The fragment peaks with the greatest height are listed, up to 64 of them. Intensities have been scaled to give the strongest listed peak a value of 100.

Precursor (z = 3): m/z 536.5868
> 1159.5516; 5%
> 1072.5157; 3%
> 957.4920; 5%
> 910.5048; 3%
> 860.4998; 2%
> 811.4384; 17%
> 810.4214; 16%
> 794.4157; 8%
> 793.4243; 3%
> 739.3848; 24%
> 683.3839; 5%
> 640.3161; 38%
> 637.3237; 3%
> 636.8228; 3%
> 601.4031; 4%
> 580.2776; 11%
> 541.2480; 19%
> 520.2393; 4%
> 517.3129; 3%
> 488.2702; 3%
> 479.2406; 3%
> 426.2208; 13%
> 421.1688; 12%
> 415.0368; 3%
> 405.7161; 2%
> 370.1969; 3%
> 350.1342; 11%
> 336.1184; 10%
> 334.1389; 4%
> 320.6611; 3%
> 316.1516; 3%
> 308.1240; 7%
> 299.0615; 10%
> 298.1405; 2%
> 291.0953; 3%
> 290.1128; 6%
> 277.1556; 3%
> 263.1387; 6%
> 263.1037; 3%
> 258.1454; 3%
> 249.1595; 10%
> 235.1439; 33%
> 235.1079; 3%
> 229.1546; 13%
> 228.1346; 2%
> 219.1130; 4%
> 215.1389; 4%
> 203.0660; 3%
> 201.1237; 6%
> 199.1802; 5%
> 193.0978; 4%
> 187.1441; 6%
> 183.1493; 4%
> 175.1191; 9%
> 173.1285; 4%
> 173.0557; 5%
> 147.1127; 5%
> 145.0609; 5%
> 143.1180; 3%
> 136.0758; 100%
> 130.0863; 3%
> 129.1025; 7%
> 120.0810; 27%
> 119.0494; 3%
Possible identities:
- N(+0.98)GYISDFAVVDNHR, probability 0.98
Intensity explained: 69% | Backbone bonds with an ion: 11 of 13 | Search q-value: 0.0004 | Taxon: Giardia intestinalis | Observed mass: 1606.739 Da | Order taken from the database: N1-G2, N12-H13
Labelled peaks: 120.0810 = imm F, 136.0758 = imm Y, 145.0609 = a2, 173.0557 = b2, 173.1285 = internal IS-28, 175.1191 = y1, 201.1237 = internal IS, 203.0660 = internal SD, 219.1130 = internal FA, 235.1079 = internal DF-28, 249.1595 = internal YI-28, 263.1037 = internal DF, 277.1556 = internal YI, 298.1405 = internal ISD-18, 308.1240 = a3, 316.1516 = internal ISD, 320.6611 = y5^2+, 334.1389 = internal DFA, 336.1184 = b3, 350.1342 = internal SDF, 370.1969 = y6^2+, 405.7161 = y7^2+, 421.1688 = internal SDFA, 426.2208 = y3, 479.2406 = y12^3+, 541.2480 = y4, 580.2776 = y10^2+, 636.8228 = y11^2+, 637.3237 = y11^2+ 13C, 640.3161 = y5, 739.3848 = y6, 810.4214 = y7, 957.4920 = y8, 1072.5157 = y9, 1159.5516 = y10

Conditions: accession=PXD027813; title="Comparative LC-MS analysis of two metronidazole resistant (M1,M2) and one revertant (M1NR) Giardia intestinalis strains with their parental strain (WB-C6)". Sample species: Giardia lamblia ATCC 50803. Experimental condition: material: trophozoite cells; medium: TYI-S-33; strain: WB-C6; genotype: parental, metronidazole sensitive. Enzymatic digestion was performed using trypsin. Instrument: Q Exactive Plus, HCD.